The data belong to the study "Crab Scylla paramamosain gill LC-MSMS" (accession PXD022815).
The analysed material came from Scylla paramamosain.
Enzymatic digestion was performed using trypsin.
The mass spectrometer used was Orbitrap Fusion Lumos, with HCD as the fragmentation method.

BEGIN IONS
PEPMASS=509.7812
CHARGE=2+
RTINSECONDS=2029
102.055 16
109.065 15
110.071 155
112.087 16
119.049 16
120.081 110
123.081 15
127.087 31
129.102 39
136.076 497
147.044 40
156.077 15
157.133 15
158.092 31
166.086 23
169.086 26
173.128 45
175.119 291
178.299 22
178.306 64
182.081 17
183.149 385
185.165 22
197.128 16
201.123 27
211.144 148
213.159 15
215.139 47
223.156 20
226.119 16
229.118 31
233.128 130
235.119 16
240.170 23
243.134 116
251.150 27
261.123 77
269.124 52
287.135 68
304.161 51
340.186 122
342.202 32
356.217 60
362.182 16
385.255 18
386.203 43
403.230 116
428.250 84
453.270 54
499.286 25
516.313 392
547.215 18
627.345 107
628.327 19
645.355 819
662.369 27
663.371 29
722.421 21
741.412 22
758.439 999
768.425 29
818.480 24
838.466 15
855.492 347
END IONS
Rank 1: YPLEEVIR - 70%; or PYLEEVIR - 5%
Measured neutral mass: 1017.548 Da
Peak assignments (first sequence): 102.06: imm(E) | 112.09: imm(R-NH3) | 136.08: imm(Y) | 158.09: y1-NH3 | 175.12: y1 | 183.15: PL-CO internal | 185.17: VI-CO internal | 201.12: EV-CO internal | 211.14: PL internal | 213.16: VI internal | 215.14: LE-CO internal | 229.12: EV internal | 233.13: a2 | 243.13: LE internal | 261.12: b2 | 340.19: PLE internal | 342.20: EVI internal | 428.25: y7++ | 499.29: y4-NH3 | 516.31: y4 | 627.35: y5-H2O | 628.33: y5-NH3 | 645.36: y5 | 741.41: y6-NH3 | 758.44: y6 | 838.47: y7-NH3 | 855.49: y7